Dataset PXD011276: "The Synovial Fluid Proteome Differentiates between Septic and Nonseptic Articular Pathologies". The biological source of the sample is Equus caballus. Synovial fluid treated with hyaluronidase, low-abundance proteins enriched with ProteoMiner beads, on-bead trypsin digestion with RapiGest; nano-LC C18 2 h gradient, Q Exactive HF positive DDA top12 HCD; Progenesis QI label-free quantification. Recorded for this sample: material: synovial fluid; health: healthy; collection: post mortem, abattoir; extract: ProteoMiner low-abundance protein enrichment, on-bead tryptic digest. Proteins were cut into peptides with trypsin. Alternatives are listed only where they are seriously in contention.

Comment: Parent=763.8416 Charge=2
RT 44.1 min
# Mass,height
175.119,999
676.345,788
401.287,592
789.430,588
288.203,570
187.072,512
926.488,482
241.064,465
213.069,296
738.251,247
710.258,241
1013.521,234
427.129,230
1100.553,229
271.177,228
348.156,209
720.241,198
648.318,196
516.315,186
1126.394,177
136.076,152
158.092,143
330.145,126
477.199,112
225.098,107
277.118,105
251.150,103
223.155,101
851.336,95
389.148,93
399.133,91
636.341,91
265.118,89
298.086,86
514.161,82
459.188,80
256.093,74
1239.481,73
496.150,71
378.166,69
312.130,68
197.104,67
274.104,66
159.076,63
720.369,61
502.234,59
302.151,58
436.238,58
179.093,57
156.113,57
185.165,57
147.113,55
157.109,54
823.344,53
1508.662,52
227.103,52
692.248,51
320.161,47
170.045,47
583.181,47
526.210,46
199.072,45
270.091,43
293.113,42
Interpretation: C(pyrocam)PGESSHIC(cam)DLIR
Confidence: likely, 75%
Neutral mass: 1525.669 Da
Identified fragments:
ion	m/z
y1-H2O	157.109
y1-NH3	158.092
internal-GE-CO	159.076
y1	175.119
internal-GE	187.072
internal-SH-CO	197.104
a2	213.069
internal-HI-CO	223.155
internal-SH	225.098
b2	241.064
internal-HI	251.150
internal-GES-H2O	256.093
a3	270.091
y2-NH3	271.177
internal-GES	274.104
y2	288.203
b3	298.086
internal-SSH	312.130
internal-IC(cam)D	389.148
a4	399.133
y3	401.287
b4	427.129
b5-H2O	496.150
internal-IC(cam)DL	502.234
b5	514.161
y4	516.315
internal-HIC(cam)D	526.210
b6-H2O	583.181
y5	676.345
a7	710.258
b7-H2O	720.241
b7	738.251
y6	789.430
a8	823.344
b8	851.336
y7	926.488
y8	1013.521
y9	1100.553
b10	1126.394
b11	1239.481